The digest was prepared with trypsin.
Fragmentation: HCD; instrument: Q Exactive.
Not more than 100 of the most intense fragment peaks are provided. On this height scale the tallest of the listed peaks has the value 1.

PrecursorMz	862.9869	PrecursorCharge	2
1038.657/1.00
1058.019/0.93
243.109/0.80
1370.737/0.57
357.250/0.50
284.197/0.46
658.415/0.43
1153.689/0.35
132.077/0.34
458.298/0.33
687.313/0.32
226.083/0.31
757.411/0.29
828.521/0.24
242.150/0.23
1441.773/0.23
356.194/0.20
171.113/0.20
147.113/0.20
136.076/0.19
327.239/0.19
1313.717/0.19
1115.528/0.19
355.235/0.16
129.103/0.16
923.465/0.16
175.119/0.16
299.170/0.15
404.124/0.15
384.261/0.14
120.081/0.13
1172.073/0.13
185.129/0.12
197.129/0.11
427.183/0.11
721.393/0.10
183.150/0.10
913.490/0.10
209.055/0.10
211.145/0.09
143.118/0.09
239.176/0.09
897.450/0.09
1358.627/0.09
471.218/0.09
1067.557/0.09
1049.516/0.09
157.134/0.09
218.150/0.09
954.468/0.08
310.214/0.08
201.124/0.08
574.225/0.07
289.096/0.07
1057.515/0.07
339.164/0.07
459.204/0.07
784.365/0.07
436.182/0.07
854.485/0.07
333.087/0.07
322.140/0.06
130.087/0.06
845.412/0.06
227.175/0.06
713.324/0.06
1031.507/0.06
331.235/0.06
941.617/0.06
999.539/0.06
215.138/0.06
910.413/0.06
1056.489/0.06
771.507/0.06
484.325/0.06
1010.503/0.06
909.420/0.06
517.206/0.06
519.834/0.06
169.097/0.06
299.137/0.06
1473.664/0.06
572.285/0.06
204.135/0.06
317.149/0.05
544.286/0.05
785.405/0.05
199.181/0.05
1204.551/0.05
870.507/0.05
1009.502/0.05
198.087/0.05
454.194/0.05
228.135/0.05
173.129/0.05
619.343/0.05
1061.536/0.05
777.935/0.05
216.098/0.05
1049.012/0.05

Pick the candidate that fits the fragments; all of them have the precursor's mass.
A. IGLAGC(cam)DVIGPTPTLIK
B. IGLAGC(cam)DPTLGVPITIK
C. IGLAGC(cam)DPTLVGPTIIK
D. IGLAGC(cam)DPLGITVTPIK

D: IGLAGC(cam)DPLGITVTPIK.

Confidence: very high, 99%
Peak labels:
1038.657 y_10
1370.737 y_13
357.250 y_3
284.197 b_3
658.415 y_6
1153.689 y_11
458.298 y_4
687.313 b_7
828.521 y_8
242.150 int GLA
1441.773 y_14
171.113 b_2
147.113 y_1
327.239 a_4
1313.717 y_12
355.235 b_4
129.103 y_1-H2O
299.170 int GLAG
404.124 int AGC(cam)D
185.129 int LA
197.129 int IT-H2O
721.393 y_14^2
183.150 int PL-CO
211.145 int PL
143.118 a_2
897.450 b_9
1067.557 b_11
157.134 int LA-CO
954.468 b_10
201.124 int TV
289.096 int AGC(cam)
784.365 b_8
333.087 int GC(cam)D
130.087 y_1-NH3
215.138 int IT
519.834 y_10^2
572.285 b_6
173.129 int TV-CO
777.935 y_15^2